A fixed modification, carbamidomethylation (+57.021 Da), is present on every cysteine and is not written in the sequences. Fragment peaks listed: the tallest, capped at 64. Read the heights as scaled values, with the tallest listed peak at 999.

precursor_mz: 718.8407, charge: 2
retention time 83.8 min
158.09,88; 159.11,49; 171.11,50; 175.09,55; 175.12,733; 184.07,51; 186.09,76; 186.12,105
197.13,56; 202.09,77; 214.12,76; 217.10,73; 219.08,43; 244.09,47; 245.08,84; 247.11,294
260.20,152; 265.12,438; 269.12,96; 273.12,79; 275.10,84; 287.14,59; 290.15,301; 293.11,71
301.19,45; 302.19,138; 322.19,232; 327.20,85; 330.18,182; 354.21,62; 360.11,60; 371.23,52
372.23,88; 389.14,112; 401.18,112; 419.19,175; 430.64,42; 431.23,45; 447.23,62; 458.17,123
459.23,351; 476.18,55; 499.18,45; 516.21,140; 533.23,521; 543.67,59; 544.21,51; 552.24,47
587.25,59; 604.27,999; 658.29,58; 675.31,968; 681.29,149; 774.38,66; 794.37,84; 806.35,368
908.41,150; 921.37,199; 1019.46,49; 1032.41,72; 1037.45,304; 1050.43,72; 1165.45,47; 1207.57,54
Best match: AGTGIENIEDDFR
Reliability: strong, 90%
Mass error: +6.2 ppm | Explained intensity: 21% | Bond coverage: 9 of 12
Assignments:
158.09,88 = y1-NH3; 159.11,49 = ?; 171.11,50 = ?; 175.09,55 = ?; 175.12,733 = y1; 184.07,51 = ?; 186.09,76 = ?; 186.12,105 = ?
197.13,56 = ?; 202.09,77 = ?; 214.12,76 = ?; 217.10,73 = ?; 219.08,43 = ?; 244.09,47 = ?; 245.08,84 = ?; 247.11,294 = ?
260.20,152 = ?; 265.12,438 = ?; 269.12,96 = b4-H2O; 273.12,79 = ?; 275.10,84 = ?; 287.14,59 = b4; 290.15,301 = ?; 293.11,71 = ?
301.19,45 = ?; 302.19,138 = ?; 322.19,232 = y2; 327.20,85 = ?; 330.18,182 = ?; 354.21,62 = ?; 360.11,60 = internal EDD; 371.23,52 = ?
372.23,88 = ?; 389.14,112 = ?; 401.18,112 = ?; 419.19,175 = ?; 430.64,42 = ?; 431.23,45 = ?; 447.23,62 = ?; 458.17,123 = ?
459.23,351 = ?; 476.18,55 = ?; 499.18,45 = ?; 516.21,140 = ?; 533.23,521 = ?; 543.67,59 = ?; 544.21,51 = ?; 552.24,47 = y4
587.25,59 = ?; 604.27,999 = ?; 658.29,58 = ?; 675.31,968 = ?; 681.29,149 = y5; 774.38,66 = ?; 794.37,84 = y6; 806.35,368 = ?
908.41,150 = y7; 921.37,199 = ?; 1019.46,49 = y8-H2O; 1032.41,72 = ?; 1037.45,304 = y8; 1050.43,72 = ?; 1165.45,47 = ?; 1207.57,54 = y10

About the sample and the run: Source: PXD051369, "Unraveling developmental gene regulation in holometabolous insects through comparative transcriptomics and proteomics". The sample comes from Bombyx mori. Sample conditions: material: whole animal; time: egg, freshly laid (white); stage: egg. Digested with trypsin. MS/MS on Orbitrap Exploris 480, fragmentation by HCD.